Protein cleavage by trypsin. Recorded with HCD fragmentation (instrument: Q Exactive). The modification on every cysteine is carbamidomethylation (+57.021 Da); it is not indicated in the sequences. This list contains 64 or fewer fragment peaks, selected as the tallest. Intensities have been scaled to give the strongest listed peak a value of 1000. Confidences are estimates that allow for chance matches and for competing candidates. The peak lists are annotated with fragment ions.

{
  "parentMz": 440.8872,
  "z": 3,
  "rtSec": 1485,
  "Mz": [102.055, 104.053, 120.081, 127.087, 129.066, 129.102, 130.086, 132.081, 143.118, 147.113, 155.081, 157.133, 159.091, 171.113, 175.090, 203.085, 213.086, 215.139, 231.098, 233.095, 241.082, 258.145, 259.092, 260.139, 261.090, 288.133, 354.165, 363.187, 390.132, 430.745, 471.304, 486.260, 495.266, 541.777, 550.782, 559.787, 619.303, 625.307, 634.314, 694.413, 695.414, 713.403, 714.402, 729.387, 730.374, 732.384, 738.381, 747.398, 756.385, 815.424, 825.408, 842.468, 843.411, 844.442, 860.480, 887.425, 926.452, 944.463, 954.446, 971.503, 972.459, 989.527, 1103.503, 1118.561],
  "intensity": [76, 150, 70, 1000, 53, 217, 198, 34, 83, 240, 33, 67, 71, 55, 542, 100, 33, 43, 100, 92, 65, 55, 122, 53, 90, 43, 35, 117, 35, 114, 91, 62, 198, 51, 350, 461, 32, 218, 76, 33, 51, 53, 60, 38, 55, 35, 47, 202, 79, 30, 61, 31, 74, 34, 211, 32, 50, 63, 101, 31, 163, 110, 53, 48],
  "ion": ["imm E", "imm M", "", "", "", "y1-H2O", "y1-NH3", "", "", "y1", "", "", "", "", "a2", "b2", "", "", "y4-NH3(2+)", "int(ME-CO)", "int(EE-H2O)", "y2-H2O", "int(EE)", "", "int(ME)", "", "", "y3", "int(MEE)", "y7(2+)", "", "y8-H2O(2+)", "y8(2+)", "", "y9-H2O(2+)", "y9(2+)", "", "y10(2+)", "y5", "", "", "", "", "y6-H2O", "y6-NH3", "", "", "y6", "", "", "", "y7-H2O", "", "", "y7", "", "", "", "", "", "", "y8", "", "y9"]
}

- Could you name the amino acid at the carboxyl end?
  That is lysine (K).

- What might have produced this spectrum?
  AMEEILRDSEK - 99%

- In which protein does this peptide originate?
  Rab GTPase-activating protein 1-like (RABGAP1L, Q5R372), residues 58 to 68.

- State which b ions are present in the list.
  b2.